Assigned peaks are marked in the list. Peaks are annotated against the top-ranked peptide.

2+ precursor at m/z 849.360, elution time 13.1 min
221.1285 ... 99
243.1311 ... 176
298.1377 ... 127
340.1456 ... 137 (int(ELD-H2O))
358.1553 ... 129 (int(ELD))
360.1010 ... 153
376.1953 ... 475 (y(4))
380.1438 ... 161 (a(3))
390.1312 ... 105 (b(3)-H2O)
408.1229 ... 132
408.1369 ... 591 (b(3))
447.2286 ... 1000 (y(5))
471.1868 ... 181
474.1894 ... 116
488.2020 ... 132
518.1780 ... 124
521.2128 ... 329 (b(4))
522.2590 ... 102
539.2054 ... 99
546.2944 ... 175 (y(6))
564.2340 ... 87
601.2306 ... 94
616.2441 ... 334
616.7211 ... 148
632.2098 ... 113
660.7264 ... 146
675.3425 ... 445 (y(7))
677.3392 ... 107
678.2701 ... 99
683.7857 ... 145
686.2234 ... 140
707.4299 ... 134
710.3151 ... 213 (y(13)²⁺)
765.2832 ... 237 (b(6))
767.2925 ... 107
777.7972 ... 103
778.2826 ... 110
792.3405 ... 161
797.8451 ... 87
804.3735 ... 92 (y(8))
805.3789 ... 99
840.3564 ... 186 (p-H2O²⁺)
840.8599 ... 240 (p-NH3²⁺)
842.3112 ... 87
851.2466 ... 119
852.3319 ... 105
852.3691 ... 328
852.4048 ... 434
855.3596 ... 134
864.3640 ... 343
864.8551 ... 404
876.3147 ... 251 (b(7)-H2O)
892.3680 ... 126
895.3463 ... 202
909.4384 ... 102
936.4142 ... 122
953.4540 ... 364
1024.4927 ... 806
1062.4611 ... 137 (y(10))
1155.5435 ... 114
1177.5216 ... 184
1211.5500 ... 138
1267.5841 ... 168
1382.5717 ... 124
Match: DYELDEEEEVAGSGR, 99%
Chemical formula: C69H104N18O32
Monoisotopic mass: 1696.7064 Da
Intensity explained: 38%
Bonds covered: 10 of 14
From protein: SAGA complex subunit SPT7 (SPT7, P35177)
Protein positions: 569-583
Precursor neutral mass: 1696.705 Da

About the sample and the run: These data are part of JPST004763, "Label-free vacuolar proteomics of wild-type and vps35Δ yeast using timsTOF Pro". The specimen is from Saccharomyces cerevisiae. Sample conditions: strain: BY4741; material: isolated vacuoles; genotype: vps35 deletion; time: stationary phase. The peptides result from digestion with trypsin. Acquisition was done on timsTOF Pro.